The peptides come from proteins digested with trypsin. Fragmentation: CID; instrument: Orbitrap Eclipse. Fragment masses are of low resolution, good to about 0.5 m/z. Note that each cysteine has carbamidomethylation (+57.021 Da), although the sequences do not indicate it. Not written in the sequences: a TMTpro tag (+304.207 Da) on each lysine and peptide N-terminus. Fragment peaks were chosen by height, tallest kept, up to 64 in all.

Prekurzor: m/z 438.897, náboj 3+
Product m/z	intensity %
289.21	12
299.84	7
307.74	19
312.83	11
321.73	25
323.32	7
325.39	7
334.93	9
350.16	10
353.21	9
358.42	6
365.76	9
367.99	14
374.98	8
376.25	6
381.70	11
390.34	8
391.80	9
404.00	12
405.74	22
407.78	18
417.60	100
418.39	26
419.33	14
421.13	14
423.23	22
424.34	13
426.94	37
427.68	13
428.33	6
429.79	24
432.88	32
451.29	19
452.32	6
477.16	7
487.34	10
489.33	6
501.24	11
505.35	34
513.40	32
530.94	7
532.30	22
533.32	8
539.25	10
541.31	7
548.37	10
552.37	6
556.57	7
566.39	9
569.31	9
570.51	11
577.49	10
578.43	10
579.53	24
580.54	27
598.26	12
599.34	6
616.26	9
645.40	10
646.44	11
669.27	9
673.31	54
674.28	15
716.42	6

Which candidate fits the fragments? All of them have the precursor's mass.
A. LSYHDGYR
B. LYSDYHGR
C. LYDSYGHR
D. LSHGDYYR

Candidate D.

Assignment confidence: 0.99
Marked peaks: y5 at 673.31; b2 at 505.35; precursor-H2O(3+) at 432.88; y6(2+) at 405.74; b5(2+) at 407.78; y5 iso1 at 674.28; y3 at 501.24; b4(2+) at 350.16; b2-H2O at 487.34; y4 at 616.26; a1 at 390.34; b6(2+) at 489.33